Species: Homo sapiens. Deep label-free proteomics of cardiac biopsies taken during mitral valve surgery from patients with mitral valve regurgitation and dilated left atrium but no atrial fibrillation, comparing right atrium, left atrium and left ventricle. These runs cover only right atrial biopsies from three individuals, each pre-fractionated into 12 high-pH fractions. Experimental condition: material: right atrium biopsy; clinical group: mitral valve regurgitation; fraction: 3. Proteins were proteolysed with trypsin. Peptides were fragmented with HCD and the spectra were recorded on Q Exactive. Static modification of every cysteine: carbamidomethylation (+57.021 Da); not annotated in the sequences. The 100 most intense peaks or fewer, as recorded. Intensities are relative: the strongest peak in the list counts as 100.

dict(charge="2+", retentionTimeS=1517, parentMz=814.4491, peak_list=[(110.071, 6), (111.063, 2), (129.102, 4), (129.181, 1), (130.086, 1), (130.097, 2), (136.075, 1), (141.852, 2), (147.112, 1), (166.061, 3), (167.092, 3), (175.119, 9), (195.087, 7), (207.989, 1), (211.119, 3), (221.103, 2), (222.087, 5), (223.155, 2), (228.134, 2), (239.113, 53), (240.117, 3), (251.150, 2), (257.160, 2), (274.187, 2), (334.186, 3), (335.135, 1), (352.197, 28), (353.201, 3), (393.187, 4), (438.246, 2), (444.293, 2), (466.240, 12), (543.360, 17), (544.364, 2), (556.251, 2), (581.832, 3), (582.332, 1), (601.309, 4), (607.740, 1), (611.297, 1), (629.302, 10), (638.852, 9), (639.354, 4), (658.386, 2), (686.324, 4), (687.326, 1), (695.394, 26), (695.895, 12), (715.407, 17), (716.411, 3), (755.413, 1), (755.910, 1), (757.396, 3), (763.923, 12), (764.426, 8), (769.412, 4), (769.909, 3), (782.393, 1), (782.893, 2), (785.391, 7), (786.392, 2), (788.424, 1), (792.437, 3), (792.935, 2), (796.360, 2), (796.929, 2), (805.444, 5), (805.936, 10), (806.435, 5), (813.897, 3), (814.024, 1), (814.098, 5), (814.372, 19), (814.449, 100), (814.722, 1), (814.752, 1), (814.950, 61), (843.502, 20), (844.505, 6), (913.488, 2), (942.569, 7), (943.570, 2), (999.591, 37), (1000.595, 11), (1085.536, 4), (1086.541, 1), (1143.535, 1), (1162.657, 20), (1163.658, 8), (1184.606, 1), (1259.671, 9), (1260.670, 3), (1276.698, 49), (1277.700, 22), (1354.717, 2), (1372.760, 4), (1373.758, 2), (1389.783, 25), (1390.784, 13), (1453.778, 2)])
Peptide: THINYGVKGDVAVVR
Conf.: 0.99
Next best: none
Chemical formula: C72H118N22O21 | Monoisotopic mass: 1626.8842 Da | Precursor mass error: -0.3 ppm | Matched intensity: 89% | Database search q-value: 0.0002 | Source protein: Trifunctional enzyme subunit alpha, mitochondrial (HADHA, P40939) | Measured neutral mass: 1626.884 Da
Peak assignments: imm H (110.071); imm Y (136.075); y1 (175.119); a2 (211.119); b2-18 (221.103); internal-HI-28 (223.155); internal-IN (228.134); b2 (239.113); b2 M+1 (240.117); internal-HI (251.150); y2-17 (257.160); y2 (274.187); b3-18 (334.186); internal-NYG (335.135); b3 (352.197); b3 M+1 (353.201); a4 (438.246); y4 (444.293); b4 (466.240); y5 (543.360); y5 M+1 (544.364); y11(2+) (581.832); y11(2+) M+1 (582.332); a5 (601.309); b5-18 (611.297); b5 (629.302); y12(2+) (638.852); y12(2+) M+1 (639.354); y6 (658.386); b6 (686.324); b6 M+1 (687.326); y13(2+) (695.394); y13(2+) M+1 (695.895); y7 (715.407); y7 M+1 (716.411); y14-17(2+) (755.413); y14-17(2+) M+1 (755.910); a7 (757.396); y14(2+) (763.923); y14(2+) M+1 (764.426); b7 (785.391); b7 M+1 (786.392); p-18(2+) (805.444); p-17(2+) (805.936); p-17(2+) M+1 (806.435); p(2+) (814.449); p(2+) M+1 (814.950); y8 (843.502); y8 M+1 (844.505); b8 (913.488); y9 (942.569); y9 M+1 (943.570); y10 (999.591); y10 M+1 (1000.595); b10 (1085.536); b10 M+1 (1086.541); y11 (1162.657); y11 M+1 (1163.658); b11 (1184.606); y12-17 (1259.671); y12-17 M+1 (1260.670); y12 (1276.698); y12 M+1 (1277.700); b13 (1354.717); y13-17 (1372.760); y13-17 M+1 (1373.758); y13 (1389.783); y13 M+1 (1390.784); b14 (1453.778)